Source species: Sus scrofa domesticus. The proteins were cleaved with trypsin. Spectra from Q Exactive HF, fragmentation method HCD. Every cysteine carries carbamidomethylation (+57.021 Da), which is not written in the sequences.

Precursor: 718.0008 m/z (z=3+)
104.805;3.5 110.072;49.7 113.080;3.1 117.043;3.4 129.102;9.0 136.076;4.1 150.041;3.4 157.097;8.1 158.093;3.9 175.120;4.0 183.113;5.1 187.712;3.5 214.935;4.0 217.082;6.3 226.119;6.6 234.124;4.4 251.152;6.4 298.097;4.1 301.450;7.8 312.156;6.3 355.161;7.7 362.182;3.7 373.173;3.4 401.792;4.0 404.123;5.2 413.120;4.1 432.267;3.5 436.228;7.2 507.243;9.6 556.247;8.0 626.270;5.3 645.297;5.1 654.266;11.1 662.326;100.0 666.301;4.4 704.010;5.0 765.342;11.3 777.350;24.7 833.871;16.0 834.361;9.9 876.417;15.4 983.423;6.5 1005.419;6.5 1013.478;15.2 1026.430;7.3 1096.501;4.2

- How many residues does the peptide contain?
  Residues: 17.

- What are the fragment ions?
  175.120 [y1] | 436.228 [y3] | 662.326 [y5] | 777.350 [y6] | 876.417 [y7] | 1013.478 [y8] | 507.243 [y8++] | 765.342 [y12++] | 833.871 [y13++] | 157.097 [b1] | 373.173 [b3] | 1026.430 [b8] | 158.093 [y1-NH3] | 645.297 [y5-NH3] | 226.119 [b2-H2O] | 355.161 [b3-H2O] | 129.102 [a1] | 217.082 [SE internal] | 251.152 [LH internal] | 298.097 [HC internal] | 312.156 [VDP internal] | 404.123 [CDQ internal] | 413.120 [HCD internal] | 110.072 [Imm-H]

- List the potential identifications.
  (carb)-LSELHCDQLHVDPENFR 90%